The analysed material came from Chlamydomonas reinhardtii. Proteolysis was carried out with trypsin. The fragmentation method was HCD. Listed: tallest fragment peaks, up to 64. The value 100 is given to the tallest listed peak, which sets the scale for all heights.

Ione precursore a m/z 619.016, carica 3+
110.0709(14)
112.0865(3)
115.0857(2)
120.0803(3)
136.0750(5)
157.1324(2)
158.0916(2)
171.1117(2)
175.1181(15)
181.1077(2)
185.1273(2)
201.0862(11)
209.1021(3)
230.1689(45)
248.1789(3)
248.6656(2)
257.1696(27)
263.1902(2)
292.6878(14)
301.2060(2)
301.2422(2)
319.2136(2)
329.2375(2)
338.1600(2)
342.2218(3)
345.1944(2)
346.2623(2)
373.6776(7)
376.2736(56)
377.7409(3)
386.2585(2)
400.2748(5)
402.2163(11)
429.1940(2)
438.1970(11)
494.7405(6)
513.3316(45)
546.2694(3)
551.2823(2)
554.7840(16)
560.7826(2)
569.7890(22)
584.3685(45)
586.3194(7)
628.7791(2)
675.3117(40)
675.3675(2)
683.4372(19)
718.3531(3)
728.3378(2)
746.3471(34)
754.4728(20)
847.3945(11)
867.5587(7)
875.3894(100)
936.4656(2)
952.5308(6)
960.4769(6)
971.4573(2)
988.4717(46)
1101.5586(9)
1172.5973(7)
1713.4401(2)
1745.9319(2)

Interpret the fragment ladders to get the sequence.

The precursor at m/z 619.016 with charge 3+ has a neutral mass of 1854.026 Da.

Here is the y series, read from the C-terminus and starting from water plus a proton (19.018):
y1 376.2736: +357.2558 = K(+229.16)
y2 513.3316: +137.0580 = H
y3 584.3685: +71.0369 = A
y4 683.4372: +99.0687 = V
y5 754.4728: +71.0356 = A
y6 867.5587: +113.0859 = L/I
How far from the last y ion to MH+? 987.47 = a stretch that the mass alone does not identify

b series, read from the N-terminus, beginning at a proton (1.007):
b2 402.2163: +401.2090 = a gap consistent with D + G, after taking off the terminal +229.16
b4 546.2694: +144.0531 = a gap consistent with G + S
b5 675.3117: +129.0423 = E
b6 746.3471: +71.0354 = A
b7 875.3894: +129.0423 = E
b8 988.4717: +113.0823 = L/I
b9 1101.5586: +113.0869 = L/I
b10 1172.5973: +71.0387 = A

From these steps alone: [gap 401.2090][gap 144.0531]EAELLAVAHK[TMT6plex]. Leu and Ile weigh the same, so both are written L.

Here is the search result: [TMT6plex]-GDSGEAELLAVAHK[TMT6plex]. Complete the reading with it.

[TMT6plex]-GD weighs 401.211, for the gap of 401.2090.
SG weighs 144.053, for the gap of 144.0531.
Peptide mass: 1854.025 Da (calculated).

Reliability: 0.99
Identified fragments: 110.0709 H immonium, 157.1324 internal LA-CO, 171.1117 internal AV, 181.1077 internal AH-CO, 185.1273 internal LA, 201.0862 internal EA, 209.1021 internal AH, 230.1689 intact tag, 257.1696 y2++, 292.6878 y3++, 342.2218 y4++, 376.2736 y1+, 377.7409 y5++, 402.2163 b2+, 513.3316 y2+, 546.2694 b4+, 584.3685 y3+, 675.3117 b5+, 683.4372 y4+, 718.3531 a6+, 728.3378 b6-H2O+, 746.3471 b6+, 754.4728 y5+, 847.3945 a7+, 867.5587 y6+, 875.3894 b7+, 960.4769 a8+, 988.4717 b8+, 1101.5586 b9+, 1172.5973 b10+